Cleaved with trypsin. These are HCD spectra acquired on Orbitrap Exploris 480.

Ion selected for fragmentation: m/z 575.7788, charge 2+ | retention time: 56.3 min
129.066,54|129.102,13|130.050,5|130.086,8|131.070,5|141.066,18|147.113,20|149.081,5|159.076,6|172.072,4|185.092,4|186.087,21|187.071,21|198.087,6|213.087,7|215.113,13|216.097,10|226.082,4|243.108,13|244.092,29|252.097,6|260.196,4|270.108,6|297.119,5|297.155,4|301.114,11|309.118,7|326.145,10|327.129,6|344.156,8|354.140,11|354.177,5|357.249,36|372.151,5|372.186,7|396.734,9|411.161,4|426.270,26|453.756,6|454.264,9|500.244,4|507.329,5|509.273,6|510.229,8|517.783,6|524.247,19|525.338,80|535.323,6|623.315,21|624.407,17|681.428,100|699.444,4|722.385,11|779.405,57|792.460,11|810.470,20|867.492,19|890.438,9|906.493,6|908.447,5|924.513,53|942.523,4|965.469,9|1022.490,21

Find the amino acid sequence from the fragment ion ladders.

A neutral mass of 1149.543 Da follows from the precursor at m/z 575.7788 with charge 2+.

y series (read from the C-terminus; start 19.018, water plus a proton):
y1 147.113: +128.095 = K
y2 260.196: +113.083 = L/I
y3 357.249: +97.053 = P
y4 524.247: +166.998 = S(+79.97)
y5 623.315: +99.068 = V
y6 722.385: +99.070 = V
y7 779.405: +57.020 = G
y8 908.447: +129.042 = E
y9 965.469: +57.022 = G
y10 1022.490: +57.021 = G
Last y ion to whole peptide (MH+): 128.06 = possibly Q, or A + G (order not shown)

b ladder from the N-terminus, baseline proton = 1.007:
b? 129.066: +128.059 = possibly Q, or A + G (order not shown)
b? 186.087: +57.021 = G
b? 243.108: +57.021 = G
b? 372.151: +129.043 = E

These steps get as far as <128.059>GGEGVVS(+79.97)PLK, leaving the gaps open. Leu and Ile weigh the same, so both are written L.

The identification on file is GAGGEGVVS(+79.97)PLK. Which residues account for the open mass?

GA accounts for the 128.059 gap (calc. 128.059).
Its calculated mass is 1149.543 Da, and the precursor gives 1149.543.

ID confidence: 0.99
Fragment ions:
| m/z | ion |
|---|---|
| 129.066 | b2 |
| 129.102 | y1-H2O |
| 130.086 | y1-NH3 |
| 147.113 | y1 |
| 159.076 | int(GE-CO) |
| 186.087 | b3 |
| 187.071 | int(GE) |
| 215.113 | a4 |
| 226.082 | int(GGE-H2O) |
| 243.108 | b4 |
| 244.092 | int(GGE) |
| 260.196 | y2 |
| 301.114 | int(GGEG) |
| 344.156 | a5 |
| 354.140 | b5-H2O |
| 357.249 | y3 |
| 372.151 | b5 |
| 411.161 | b6-H2O |
| 426.270 | y4-H3PO4 |
| 510.229 | b7-H2O |
| 524.247 | y4 |
| 525.338 | y5-H3PO4 |
| 623.315 | y5 |
| 624.407 | y6-H3PO4 |
| 681.428 | y7-H3PO4 |
| 722.385 | y6 |
| 779.405 | y7 |
| 810.470 | y8-H3PO4 |
| 867.492 | y9-H3PO4 |
| 890.438 | y8-H2O |
| 908.447 | y8 |
| 924.513 | y10-H3PO4 |
| 965.469 | y9 |
| 1022.490 | y10 |